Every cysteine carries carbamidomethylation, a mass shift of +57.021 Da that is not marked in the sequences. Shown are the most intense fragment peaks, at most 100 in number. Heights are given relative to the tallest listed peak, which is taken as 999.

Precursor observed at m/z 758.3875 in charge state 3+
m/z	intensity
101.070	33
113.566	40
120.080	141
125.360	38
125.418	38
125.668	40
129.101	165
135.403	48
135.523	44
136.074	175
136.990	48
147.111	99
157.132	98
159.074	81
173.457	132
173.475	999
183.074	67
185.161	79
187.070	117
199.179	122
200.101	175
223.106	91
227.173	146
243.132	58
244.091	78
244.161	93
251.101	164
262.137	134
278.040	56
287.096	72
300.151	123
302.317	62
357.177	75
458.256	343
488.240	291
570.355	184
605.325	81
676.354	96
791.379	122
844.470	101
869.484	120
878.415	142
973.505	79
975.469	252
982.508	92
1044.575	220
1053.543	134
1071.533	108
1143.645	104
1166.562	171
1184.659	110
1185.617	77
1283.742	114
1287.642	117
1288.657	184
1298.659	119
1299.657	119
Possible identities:
1. DAILGVHYTTLNPSDAFPVDK 99%
Modified residues: none
Formula: C103H157N25O33
Calculated monoisotopic mass: 2272.1376 Da
Precursor mass error: +1.4 ppm
Intensity explained: 37%
Bond coverage: 11 of 20
Measured neutral mass: 2272.141 Da
Order not shown by the fragments: D1-A2, L4-T10, L11-N12, P18-V19
Annotated peaks:
mz,ion
120.080,F immonium
129.101,y1-H2O
136.074,Y immonium
147.111,y1
159.074,a2
187.070,b2
262.137,y2
300.151,b3
458.256,y4
488.240,y9++
605.325,y5
676.354,y6
791.379,y7
878.415,y8
975.469,y9
1071.533,b10
1298.659,b12
1299.657,b12 isotope

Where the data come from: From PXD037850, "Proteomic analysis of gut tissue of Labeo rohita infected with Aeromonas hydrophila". Organism of origin: Labeo rohita. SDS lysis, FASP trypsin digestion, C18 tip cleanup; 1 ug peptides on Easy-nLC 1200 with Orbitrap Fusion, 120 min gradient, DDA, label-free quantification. Sample conditions: material: intestine tissue; treatment: vehicle (PBS injection); time: 48 hours post infection. For digestion, trypsin was used. The spectra come from Orbitrap Fusion, and fragmentation was by HCD.